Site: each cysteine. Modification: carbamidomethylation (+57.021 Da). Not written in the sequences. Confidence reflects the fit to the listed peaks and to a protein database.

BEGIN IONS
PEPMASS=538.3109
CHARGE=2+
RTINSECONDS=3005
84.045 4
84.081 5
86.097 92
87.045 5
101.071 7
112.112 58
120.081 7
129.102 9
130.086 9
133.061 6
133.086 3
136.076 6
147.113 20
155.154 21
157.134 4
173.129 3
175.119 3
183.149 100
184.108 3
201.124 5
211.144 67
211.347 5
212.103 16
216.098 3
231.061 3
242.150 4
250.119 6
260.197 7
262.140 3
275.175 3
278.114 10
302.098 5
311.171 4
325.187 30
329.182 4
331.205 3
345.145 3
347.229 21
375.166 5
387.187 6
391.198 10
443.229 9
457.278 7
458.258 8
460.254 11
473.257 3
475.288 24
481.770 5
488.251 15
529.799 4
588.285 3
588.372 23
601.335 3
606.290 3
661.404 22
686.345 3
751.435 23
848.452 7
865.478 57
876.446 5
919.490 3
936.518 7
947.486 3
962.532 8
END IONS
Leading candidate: (+26.02)-IANYIQSLK
Assignment confidence: 85%
Also possible: something else (15%)
Theoretical neutral mass: 1074.6073 Da; Precursor error: -0.1 ppm; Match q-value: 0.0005; Protein match: Small ribosomal subunit protein uS9 (rpsI, P73293); Species: Synechocystis sp.
Assignments: 183.149 (a2) | 86.097 (Imm-L/I) | 211.144 (b2) | 112.112 (a1) | 865.478 (y7) | 325.187 (b3) | 475.288 (y4) | 588.372 (y5) | 751.435 (y6) | 347.229 (y3) | 147.113 (y1) | 488.251 (b4) | 460.254 (a4) | 278.114 (int NY) | 391.198 (int NYI) | 129.102 (y1-H2O) | 130.086 (y1-NH3) | 458.258 (y4-NH3) | 260.197 (y2) | 848.452 (y7-NH3) | 457.278 (y4-H2O) | 936.518 (y8) | 101.071 (Imm-Q) | 136.076 (Imm-Y) | 250.119 (int NY-CO) | 84.081 (Imm-K-NH3) | 201.124 (int SL) | 311.171 (int IQS-H2O) | 84.045 (Imm-Q-NH3) | 329.182 (int IQS) | 242.150 (int IQ) | 529.799 (p-NH3++) | 601.335 (b5) | 216.098 (int QS) | 919.490 (y8-NH3) | 173.129 (int SL-CO)

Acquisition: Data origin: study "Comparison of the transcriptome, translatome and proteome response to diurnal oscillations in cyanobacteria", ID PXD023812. The biological material was derived from Synechocystis sp. PCC 6803 substr. GT-I. Conditions of this sample: strain: PCC 6803 substrain GT-I; material: cells; medium: BG-11; setting: turbidostat photobioreactor, artificial day-night light regime, 7% CO2. The proteins were cleaved with trypsin. Instrument = Q Exactive HF; fragmentation = HCD.